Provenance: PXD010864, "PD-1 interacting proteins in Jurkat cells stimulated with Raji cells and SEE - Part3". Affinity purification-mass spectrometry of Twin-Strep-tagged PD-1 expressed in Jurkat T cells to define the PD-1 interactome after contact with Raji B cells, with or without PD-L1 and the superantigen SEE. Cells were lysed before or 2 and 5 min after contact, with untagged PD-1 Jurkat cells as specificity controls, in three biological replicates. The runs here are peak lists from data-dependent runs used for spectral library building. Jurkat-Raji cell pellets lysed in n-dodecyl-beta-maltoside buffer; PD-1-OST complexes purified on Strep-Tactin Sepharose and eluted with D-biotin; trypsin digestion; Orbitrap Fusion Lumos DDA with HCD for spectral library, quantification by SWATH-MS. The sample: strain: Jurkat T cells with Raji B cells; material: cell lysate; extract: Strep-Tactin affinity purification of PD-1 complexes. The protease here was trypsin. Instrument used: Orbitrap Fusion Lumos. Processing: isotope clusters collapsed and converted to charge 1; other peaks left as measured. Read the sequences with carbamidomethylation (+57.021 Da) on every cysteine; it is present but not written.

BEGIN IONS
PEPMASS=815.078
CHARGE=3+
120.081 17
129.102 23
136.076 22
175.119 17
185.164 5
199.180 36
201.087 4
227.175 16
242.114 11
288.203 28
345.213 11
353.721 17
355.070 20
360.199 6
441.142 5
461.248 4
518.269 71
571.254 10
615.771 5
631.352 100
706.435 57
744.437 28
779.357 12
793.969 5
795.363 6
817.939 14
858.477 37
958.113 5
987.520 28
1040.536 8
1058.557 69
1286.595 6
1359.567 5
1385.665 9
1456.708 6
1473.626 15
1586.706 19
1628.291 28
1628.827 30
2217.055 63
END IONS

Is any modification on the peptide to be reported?
Negative.

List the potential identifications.
ILPWHAGTYSCVAENILGTGQR (confidence 99%)

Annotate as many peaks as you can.
136.08 → imm(Y)
175.12 → y1
199.18 → a2
201.09 → int. AE
227.18 → b2
360.20 → y3
461.25 → y4
518.27 → y5
631.35 → y6
744.44 → y7
858.48 → y8
987.52 → y9
1040.54 → y10-H2O
1058.56 → y10
1286.60 → b11
1385.67 → b12
1456.71 → b13
2217.06 → y20

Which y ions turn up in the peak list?
y1, y3, y4, y5, y6, y7, y8, y9, y10 and y20.

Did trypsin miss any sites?
There are none.

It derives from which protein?
B-cell receptor CD22 (CD22, P20273), residues 386 to 407.

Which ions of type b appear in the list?
b2, b11, b12 and b13.